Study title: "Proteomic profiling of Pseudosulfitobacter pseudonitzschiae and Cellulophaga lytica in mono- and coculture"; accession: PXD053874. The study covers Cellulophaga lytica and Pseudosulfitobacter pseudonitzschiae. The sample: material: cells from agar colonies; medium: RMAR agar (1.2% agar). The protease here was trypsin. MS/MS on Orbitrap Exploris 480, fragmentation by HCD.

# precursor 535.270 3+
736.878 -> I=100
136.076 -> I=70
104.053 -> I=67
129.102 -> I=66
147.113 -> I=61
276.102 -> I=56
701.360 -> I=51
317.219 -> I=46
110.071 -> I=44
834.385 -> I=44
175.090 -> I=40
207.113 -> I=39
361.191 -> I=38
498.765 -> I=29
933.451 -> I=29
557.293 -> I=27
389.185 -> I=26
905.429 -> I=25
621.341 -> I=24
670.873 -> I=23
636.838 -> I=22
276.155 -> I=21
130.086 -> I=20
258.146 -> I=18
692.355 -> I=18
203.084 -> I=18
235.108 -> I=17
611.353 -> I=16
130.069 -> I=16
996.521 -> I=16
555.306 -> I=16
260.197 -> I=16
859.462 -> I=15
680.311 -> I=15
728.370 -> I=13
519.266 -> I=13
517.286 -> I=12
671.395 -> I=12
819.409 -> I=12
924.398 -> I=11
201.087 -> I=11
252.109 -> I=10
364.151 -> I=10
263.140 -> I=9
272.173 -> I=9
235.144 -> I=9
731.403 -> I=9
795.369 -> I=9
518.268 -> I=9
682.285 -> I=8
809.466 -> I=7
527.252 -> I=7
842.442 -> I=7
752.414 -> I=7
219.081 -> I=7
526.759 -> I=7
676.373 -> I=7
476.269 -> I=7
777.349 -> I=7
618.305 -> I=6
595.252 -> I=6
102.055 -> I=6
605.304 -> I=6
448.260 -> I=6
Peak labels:
imm. E 102.06
imm. M 104.05
imm. H 110.07
y1-18 129.10
y2-17^2+ 130.07
y1-17 130.09
imm. Y 136.08
y1 147.11
a2 175.09
internal-AE 201.09
b2 203.08
y2-18 258.15
y2 276.16
internal-AEY 364.15
y8^2+ 498.77
y9^2+ 555.31
y10^2+ 636.84
y11-18^2+ 692.36
y11^2+ 701.36
y12-17^2+ 728.37
y6 731.40
y12^2+ 736.88
y7-17 842.44
y7 859.46
y8 996.52
Rank 1: MAEYLHQNKNVEK
Reliability: secure
Could also be: n/a
PTMs: none; Elemental formula: C69H110N20O22S; Theoretical neutral mass: 1602.7824 Da; Matched intensity: 54%; Bond coverage: 9 of 12; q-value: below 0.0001; From protein: Cys/Met metabolism pyridoxal-phosphate-dependent protein (Celly_3145, F0RE07); Organism: Cellulophaga lytica; Measured neutral mass: 1602.788 Da; Stretches of unproven order: N8-V11